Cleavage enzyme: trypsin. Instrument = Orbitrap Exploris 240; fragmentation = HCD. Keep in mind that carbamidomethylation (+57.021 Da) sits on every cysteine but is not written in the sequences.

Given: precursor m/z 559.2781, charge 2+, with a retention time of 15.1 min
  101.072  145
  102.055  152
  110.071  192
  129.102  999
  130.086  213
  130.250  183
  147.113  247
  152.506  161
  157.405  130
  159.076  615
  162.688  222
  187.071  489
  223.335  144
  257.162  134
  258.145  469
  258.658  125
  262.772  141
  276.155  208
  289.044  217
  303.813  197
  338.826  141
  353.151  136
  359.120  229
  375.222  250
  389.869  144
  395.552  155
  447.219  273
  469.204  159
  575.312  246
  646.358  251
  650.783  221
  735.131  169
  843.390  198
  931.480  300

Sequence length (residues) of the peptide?
Its length is 11 residues.

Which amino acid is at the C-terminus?
Lysine (K)

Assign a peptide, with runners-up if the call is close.
DAGDLAKGDQK
Match confidence: confident

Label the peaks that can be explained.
{"101.07": "imm Q", "129.10": "y1-H2O", "130.09": "y1-NH3", "147.11": "y1", "159.08": "a2", "187.07": "b2", "257.16": "y2-H2O", "258.15": "y2-NH3", "359.12": "b4", "447.22": "y4", "575.31": "y5", "646.36": "y6", "843.39": "b9", "931.48": "y9"}

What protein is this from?
Exosome RNA helicase MTR4 (MTREX, P42285), residues 352 to 362.